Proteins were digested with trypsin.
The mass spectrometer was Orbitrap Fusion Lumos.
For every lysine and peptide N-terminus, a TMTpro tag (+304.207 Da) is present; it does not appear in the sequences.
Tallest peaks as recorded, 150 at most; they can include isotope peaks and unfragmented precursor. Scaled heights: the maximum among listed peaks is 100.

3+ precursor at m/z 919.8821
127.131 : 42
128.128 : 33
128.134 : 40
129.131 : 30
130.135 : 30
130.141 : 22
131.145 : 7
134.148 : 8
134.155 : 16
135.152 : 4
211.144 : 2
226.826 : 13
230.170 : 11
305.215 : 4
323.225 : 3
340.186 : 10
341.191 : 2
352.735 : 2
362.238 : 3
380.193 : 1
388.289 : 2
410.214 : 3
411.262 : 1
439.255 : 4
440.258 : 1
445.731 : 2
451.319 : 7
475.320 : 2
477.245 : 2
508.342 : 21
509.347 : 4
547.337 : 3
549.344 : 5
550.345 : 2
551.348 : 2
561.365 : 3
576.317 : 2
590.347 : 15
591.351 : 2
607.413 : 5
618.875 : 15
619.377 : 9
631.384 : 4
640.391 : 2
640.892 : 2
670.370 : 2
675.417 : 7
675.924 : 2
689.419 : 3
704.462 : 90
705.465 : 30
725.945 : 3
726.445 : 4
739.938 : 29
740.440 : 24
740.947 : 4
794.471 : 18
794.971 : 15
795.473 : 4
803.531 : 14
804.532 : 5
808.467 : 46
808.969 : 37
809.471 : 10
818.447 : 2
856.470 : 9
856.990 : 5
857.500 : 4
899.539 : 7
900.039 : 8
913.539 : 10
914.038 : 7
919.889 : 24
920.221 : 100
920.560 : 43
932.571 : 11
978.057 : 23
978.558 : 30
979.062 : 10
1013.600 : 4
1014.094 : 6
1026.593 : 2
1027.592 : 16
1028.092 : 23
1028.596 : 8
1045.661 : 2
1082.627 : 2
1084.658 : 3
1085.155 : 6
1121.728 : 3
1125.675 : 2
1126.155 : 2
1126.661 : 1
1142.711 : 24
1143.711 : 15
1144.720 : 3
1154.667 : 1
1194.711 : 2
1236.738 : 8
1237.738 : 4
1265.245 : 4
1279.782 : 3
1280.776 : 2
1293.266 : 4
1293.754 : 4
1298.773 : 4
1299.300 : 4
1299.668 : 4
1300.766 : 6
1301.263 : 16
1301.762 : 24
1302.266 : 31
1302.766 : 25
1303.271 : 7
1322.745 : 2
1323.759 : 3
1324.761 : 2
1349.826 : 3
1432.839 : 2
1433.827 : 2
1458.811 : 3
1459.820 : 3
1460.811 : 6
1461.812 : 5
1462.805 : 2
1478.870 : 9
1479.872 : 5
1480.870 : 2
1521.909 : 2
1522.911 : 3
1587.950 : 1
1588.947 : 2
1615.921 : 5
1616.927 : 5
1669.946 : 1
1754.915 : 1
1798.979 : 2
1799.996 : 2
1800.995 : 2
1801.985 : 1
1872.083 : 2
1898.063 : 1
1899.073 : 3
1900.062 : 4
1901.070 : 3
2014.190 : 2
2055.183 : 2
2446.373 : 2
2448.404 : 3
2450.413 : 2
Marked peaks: 451.319 [y1], 508.342 [y2], 607.413 [y3], 704.462 [y4], 352.735 [y4(2+)], 803.531 [y5], 932.571 [y6], 1045.661 [y7], 1142.711 [y8], 1279.782 [y9], 640.391 [y9(2+)], 1521.909 [y11], 1084.658 [y14(2+)], 362.238 [b1], 475.320 [b2], 590.347 [b3], 689.419 [b4], 1121.728 [b5], 561.365 [b5(2+)], 1236.738 [b6], 618.875 [b6(2+)], 1349.826 [b7], 675.417 [b7(2+)], 1478.870 [b8], 739.938 [b8(2+)], 1615.921 [b9], 808.467 [b9(2+)], 856.990 [b10(2+)], 913.539 [b11(2+)], 978.057 [b12(2+)], 1027.592 [b13(2+)], 631.384 [y9-18(2+)], 1026.593 [y13-17(2+)], 211.144 [int PI], 340.186 [int PIE], 380.193 [int LEH], 439.255 [int PIEV], 477.245 [int LEHP], 305.215 [tag ion], 127.131 [tag reporter], 128.128 [tag reporter], 128.134 [tag reporter], 129.131 [tag reporter], 130.135 [tag reporter], 130.141 [tag reporter], 131.145 [tag reporter], 134.148 [tag reporter], 134.155 [tag reporter], 135.152 [tag reporter], 341.191 [int PIE 13C], 440.258 [int PIEV 13C], 509.347 [y2 13C], 591.351 [b3 13C], 619.377 [b6(2+) 13C], 640.892 [y9(2+) 13C], 675.924 [b7(2+) 13C], 705.465 [y4 13C], 740.440 [b8(2+) 13C], 740.947 [b8(2+) 13C2], 804.532 [y5 13C], 808.969 [b9(2+) 13C], 809.471 [b9(2+) 13C2], 914.038 [b11(2+) 13C], 978.558 [b12(2+) 13C], 979.062 [b12(2+) 13C2], 1028.092 [b13(2+) 13C], 1028.596 [b13(2+) 13C2], 1085.155 [y14(2+) 13C], 1143.711 [y8 13C], 1144.720 [y8 13C2], 1237.738 [b6 13C], 1280.776 [y9 13C], 1479.872 [b8 13C], 1480.870 [b8 13C2], 1522.911 [y11 13C], 1616.927 [b9 13C]
Proposed peptide: GLDVKDLEHPIEVPVGK (secure, 99%)
Theoretical neutral mass: 2756.6258 Da
Share of listed intensity explained: 64%
Observed mass: 2756.624 Da
Order not shown by the fragments: none